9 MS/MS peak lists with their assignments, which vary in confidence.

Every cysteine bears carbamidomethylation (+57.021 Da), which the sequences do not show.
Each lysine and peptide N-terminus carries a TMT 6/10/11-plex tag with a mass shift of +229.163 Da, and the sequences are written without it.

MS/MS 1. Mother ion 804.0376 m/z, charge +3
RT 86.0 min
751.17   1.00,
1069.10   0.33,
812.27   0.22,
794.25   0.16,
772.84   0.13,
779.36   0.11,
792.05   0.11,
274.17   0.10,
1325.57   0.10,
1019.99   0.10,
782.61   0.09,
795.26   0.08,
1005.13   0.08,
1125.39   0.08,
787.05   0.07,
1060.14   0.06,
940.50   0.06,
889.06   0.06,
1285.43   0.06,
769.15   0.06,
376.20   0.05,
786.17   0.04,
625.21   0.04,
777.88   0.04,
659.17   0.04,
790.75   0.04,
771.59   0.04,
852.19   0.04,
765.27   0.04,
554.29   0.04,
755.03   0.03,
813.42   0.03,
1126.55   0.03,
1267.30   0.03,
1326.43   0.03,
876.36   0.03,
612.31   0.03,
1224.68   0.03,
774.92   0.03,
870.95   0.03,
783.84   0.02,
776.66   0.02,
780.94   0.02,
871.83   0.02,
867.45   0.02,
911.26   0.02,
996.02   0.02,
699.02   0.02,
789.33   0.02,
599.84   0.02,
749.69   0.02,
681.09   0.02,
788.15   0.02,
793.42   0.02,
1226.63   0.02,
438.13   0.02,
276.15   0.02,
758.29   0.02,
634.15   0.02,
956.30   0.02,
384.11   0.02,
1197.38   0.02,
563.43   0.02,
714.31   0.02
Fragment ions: y3 = 274.17, y6 = 659.17, b5-H3PO4 = 714.31, y14++ = 751.17, y7-H2O = 769.15, b5-H2O = 794.25, b5 = 812.27, b5 isotope = 813.42, b14-H2O++ = 867.45, b14++ = 876.36, b15++ = 940.50, b16-H2O++ = 996.02, b17-H3PO4++ = 1019.99, b17++ = 1069.10, y10 = 1125.39, y10 isotope = 1126.55, b10 = 1285.43
Sequence: SS[+79.9663]QSLPSDSSPQLQQEQPTG (prob. 0.45); else S[+79.9663]SQSLPSDSSPQLQQEQPTG (prob. 0.40)
These differ only in where the modification sits.

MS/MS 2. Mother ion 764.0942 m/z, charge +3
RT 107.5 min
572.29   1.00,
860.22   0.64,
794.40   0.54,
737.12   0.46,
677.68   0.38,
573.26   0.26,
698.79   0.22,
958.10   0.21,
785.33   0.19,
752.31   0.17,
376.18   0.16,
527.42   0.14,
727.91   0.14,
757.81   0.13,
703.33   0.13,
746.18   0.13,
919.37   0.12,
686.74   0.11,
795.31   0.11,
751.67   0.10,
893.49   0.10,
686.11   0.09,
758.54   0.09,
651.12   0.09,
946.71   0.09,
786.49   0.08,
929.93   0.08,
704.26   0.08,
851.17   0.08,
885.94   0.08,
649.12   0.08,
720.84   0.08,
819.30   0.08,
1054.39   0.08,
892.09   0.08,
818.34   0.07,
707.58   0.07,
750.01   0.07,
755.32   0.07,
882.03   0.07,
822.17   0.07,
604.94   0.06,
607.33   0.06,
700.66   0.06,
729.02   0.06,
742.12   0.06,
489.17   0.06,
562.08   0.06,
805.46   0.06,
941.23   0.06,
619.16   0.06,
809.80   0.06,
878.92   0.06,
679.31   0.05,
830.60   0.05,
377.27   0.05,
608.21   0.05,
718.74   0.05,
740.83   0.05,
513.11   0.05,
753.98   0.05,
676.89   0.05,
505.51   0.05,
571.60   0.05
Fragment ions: y1 = 376.18, y1 isotope = 377.27, b7++ = 527.42, y3 = 572.29, y3 isotope = 573.26, b8++ = 607.33, b9++ = 651.12, b10-H2O++ = 677.68, b10++ = 686.74, y4 = 703.33, b11-H2O++ = 727.91, b11++ = 737.12, b12-H2O++ = 785.33, b12++ = 794.40, y5 = 818.34, b13++ = 860.22, y6 = 919.37, y14-H2O++ = 929.93, b15++ = 958.10
Sequence: AIVWQLLCSATDMPVK (prob. 0.90)
Matched intensity: 58%
Bonds covered: 8 of 15

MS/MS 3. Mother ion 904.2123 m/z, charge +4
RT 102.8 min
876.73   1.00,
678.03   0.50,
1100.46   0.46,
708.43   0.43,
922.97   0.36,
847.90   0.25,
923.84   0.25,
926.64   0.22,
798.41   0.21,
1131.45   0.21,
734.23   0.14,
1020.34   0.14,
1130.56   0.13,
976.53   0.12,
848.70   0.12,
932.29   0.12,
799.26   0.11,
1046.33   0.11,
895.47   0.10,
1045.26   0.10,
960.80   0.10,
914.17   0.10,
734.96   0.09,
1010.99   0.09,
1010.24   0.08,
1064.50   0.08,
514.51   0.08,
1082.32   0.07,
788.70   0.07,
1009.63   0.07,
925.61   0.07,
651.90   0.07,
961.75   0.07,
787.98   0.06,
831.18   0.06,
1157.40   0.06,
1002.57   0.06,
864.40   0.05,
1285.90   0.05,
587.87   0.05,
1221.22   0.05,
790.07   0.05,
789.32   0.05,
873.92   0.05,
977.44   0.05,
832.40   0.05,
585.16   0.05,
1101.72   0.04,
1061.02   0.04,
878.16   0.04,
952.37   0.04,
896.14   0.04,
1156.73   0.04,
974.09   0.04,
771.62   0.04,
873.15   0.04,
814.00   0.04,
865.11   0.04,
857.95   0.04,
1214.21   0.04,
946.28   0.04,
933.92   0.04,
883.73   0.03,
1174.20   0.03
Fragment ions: y14++ = 678.03, b10++ = 708.43, y16++ = 798.41, y17++ = 847.90, y18++ = 876.73, y20++ = 976.53, b16++ = 1010.24, y21-H2O++ = 1010.99, y21++ = 1020.34, y22++ = 1100.46, b18++ = 1130.56
Sequence: SEQWATIEQLCSTVGVQLPGLHEFGAVGGSAR (prob. 0.90)
Matched intensity: 45%
Bonds covered: 7 of 31

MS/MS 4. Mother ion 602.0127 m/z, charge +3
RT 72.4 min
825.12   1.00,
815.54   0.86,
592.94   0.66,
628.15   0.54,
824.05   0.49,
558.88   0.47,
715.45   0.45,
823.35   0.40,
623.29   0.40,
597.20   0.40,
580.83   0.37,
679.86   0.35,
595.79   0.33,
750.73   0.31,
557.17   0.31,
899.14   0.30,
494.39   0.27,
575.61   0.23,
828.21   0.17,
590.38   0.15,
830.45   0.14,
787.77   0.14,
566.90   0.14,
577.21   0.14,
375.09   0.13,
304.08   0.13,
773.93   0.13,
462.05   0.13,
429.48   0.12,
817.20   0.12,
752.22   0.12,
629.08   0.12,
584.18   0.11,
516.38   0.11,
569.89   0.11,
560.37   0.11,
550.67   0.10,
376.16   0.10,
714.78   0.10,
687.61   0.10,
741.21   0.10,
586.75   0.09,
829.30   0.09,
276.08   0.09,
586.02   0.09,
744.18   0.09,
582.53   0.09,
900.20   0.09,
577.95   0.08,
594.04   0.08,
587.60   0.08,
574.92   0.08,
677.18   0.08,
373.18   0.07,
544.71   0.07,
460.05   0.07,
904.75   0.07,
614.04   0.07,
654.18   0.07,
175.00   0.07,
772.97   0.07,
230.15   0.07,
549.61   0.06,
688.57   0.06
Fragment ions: y1 = 175.00, y2 = 304.08, b3++ = 373.18, y3 = 375.09, b5++ = 494.39, b6++ = 558.88, b7++ = 623.29, b8++ = 679.86, b9++ = 715.45, b10++ = 750.73, b11++ = 815.54
Sequence: ASKLEEELAAER (prob. 0.99)
Matched intensity: 28%
Bonds covered: 8 of 11

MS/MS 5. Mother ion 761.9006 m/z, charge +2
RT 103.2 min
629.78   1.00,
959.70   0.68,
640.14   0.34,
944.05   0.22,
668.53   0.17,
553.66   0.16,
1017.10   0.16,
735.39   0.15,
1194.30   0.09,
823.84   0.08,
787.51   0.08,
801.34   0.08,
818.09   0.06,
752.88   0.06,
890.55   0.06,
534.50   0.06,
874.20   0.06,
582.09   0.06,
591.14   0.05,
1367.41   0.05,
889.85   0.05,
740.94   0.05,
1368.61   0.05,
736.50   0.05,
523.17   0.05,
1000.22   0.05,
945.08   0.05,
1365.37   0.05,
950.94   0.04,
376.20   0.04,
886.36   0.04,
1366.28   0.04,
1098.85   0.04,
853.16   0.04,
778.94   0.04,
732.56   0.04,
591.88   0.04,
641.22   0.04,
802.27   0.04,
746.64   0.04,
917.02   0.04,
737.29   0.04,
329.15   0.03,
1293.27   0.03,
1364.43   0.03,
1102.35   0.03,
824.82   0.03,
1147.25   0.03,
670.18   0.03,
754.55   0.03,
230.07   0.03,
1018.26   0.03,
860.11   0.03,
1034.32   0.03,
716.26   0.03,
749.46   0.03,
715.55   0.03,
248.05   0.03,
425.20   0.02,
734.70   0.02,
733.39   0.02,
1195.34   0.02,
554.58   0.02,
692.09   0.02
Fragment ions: b1 = 329.15, y1 = 376.20, y2 = 523.17, y3 = 670.18, b5 = 853.16, y5 = 874.20, b6 = 1000.22, y6 = 1034.32, b7 = 1147.25, y7 = 1194.30, y7 isotope = 1195.34
Sequence: VCCGFFFK (prob. 0.90)
Matched intensity: 9%
Bonds covered: 6 of 7

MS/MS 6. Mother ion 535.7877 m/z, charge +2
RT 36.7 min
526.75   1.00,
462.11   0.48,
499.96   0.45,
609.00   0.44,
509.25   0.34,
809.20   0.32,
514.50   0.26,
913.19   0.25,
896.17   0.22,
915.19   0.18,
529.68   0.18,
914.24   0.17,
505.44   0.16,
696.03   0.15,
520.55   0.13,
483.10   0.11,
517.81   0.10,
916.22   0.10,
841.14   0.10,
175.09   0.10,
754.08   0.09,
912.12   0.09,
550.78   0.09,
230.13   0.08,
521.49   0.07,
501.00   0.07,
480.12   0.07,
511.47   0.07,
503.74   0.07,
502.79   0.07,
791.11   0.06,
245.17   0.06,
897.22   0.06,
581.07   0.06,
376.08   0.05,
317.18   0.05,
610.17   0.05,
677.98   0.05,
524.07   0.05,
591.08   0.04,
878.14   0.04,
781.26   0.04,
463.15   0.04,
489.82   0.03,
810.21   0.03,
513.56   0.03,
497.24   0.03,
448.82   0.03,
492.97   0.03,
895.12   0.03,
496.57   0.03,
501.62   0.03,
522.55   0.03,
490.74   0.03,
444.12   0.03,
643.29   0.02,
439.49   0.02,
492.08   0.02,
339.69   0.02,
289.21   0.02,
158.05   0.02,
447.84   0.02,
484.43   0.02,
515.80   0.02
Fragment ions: y1 = 175.09, y4-H2O = 444.12, y4 = 462.11, y4 isotope = 463.15, b2 = 480.12, parent-H2O++ = 526.75, a3 = 581.07, b3 = 609.00, b3 isotope = 610.17, b4-H2O = 677.98, b4 = 696.03, y6 = 754.08, b5-H2O = 791.11, b5 = 809.20, b5 isotope = 810.21, b6-H2O = 878.14, b6 = 896.17, b6 isotope = 897.22
Sequence: SYESLSR (prob. 0.99)
Matched intensity: 45%
Bonds covered: 6 of 6

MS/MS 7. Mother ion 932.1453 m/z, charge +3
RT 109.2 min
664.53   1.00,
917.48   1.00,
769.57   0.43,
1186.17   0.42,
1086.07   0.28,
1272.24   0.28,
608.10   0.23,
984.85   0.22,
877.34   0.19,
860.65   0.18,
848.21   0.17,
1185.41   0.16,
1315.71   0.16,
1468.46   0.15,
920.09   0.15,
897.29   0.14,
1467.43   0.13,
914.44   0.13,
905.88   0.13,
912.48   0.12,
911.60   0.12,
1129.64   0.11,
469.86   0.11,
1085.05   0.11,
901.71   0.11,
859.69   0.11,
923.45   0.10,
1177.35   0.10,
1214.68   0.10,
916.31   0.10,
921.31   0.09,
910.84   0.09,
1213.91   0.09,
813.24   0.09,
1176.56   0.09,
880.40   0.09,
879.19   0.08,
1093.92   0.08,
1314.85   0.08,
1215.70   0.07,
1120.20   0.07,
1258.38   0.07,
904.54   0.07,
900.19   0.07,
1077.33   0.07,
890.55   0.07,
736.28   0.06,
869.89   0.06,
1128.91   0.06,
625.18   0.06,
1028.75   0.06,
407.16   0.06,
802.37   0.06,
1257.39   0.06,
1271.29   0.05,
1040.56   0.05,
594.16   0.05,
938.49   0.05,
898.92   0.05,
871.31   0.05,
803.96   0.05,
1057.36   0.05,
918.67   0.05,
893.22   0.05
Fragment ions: y4-H2O = 407.16, b4++ = 469.86, b6++ = 608.10, y6 = 625.18, b7++ = 664.53, b9++ = 769.57, b10++ = 813.24, b19+++ = 848.21, b11-H2O++ = 860.65, b20+++ = 877.34, b4 = 938.49, b13++ = 984.85, y10 = 1057.36, b15++ = 1086.07, b16-H2O++ = 1120.20, b17-H2O++ = 1176.56, b6 or y20++ = 1214.68, y12 = 1257.39, y14 = 1467.43
Sequence: HKVDLYLPLSLDDSDSLGDSM[+15.9949] (prob. 0.99)
Matched intensity: 40%
Bonds covered: 10 of 20

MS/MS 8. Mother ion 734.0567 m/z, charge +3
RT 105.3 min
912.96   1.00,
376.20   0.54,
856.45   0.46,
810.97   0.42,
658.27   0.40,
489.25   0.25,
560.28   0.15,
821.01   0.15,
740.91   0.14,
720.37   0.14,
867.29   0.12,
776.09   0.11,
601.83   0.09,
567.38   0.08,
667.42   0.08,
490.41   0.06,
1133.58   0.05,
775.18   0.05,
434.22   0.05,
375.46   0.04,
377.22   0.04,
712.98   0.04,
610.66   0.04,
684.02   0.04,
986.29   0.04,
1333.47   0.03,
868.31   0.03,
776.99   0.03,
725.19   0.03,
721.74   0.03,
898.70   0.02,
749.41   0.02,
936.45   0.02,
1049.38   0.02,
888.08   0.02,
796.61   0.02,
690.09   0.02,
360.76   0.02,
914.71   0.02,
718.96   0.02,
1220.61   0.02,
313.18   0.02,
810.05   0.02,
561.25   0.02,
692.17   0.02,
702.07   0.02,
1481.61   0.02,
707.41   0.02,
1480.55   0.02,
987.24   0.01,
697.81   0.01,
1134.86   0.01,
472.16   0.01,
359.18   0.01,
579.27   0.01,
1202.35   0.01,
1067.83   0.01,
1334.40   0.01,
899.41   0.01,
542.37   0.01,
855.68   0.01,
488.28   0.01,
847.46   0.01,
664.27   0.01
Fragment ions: y1 = 376.20, y1 isotope = 377.22, y5++ = 434.22, y2 = 489.25, y2 isotope = 490.41, y3 = 560.28, y3 isotope = 561.25, b8++ = 567.38, b9-H2O++ = 601.83, b9++ = 610.66, b10-H2O++ = 658.27, b10++ = 667.42, y10++ = 712.98, y4 = 720.37, b11++ = 740.91, b5 = 776.09, b5 isotope = 776.99, b12++ = 821.01, b13++ = 856.45, y5 = 867.29, y5 isotope = 868.31, b14++ = 912.96, b7 = 986.29, b7 isotope = 987.24, b8 = 1133.58, b10 = 1333.47, b10 isotope = 1334.40
Sequence: ECAGEPLFSLFCAIK (prob. 0.99)
Matched intensity: 79%
Bonds covered: 9 of 14

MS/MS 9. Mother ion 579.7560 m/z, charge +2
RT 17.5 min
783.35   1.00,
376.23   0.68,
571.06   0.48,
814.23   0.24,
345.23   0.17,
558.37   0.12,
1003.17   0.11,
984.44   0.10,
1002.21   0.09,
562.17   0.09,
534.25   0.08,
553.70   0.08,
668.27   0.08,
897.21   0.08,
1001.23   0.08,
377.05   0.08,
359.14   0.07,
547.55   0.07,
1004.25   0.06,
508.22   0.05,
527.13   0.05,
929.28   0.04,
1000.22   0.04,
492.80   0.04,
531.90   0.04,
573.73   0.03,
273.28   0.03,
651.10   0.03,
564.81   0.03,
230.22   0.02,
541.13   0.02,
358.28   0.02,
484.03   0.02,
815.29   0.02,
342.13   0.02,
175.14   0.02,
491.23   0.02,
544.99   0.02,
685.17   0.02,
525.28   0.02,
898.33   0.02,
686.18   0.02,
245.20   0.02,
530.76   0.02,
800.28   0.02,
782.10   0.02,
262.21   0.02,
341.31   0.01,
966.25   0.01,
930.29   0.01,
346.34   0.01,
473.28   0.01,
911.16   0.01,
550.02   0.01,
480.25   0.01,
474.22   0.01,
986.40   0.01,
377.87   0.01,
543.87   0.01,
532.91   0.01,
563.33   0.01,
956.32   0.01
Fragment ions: y1 = 175.14, b1 = 345.23, y3-H2O = 358.28, y3-NH3 = 359.14, y3 = 376.23, y3 isotope = 377.05, y4 = 491.23, b2 = 508.22, parent-H2O++ = 571.06, b3 = 668.27, b4 = 783.35, y6 = 814.23, y6 isotope = 815.29, b6 = 984.44
Sequence: DYCDNSR (prob. 0.99)
Matched intensity: 65%
Bonds covered: 5 of 6

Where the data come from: The biological material was derived from Mus musculus. Proteins were proteolysed with trypsin. Dissociation method: CID. MS2 resolution: low (0.5 m/z tolerance).